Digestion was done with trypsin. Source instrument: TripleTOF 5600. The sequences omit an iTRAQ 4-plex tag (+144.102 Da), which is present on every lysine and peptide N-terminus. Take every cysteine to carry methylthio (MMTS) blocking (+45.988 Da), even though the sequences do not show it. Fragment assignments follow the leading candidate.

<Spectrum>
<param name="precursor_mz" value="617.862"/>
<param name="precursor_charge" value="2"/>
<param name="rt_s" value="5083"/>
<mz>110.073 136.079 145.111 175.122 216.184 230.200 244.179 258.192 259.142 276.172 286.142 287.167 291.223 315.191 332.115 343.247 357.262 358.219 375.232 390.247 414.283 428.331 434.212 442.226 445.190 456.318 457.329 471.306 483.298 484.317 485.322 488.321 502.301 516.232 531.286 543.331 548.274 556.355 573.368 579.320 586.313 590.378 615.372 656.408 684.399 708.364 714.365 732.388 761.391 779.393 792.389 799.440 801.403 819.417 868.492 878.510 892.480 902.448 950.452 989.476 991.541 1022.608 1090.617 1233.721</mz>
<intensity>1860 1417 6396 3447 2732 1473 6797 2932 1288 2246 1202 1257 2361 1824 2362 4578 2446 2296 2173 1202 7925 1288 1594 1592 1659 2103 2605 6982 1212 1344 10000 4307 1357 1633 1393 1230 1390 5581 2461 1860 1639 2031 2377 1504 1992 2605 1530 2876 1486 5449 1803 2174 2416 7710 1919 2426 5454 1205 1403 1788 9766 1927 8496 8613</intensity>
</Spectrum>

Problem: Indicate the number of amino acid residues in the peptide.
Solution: It has 9 residues.

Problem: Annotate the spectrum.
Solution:
175.122 → y1
216.184 → a1
244.179 → b1
343.247 → b2
428.331 → a3
442.226 → int LAEQ
579.320 → y4
656.408 → b5
708.364 → y5
761.391 → y6-H2O
779.393 → y6
892.480 → y7
991.541 → y8

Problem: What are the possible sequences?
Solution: VVLAEQLYR, probability 99%

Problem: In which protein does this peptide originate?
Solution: Ribosomal RNA large subunit methyltransferase H (rlmH, B5EPW2), residues 133 to 141.

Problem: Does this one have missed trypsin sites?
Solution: No missed cleavages.

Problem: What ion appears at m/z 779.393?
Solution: m/z 779.393 is due to y6, that is, the last 6 residues (AEQLYR), charge 1+.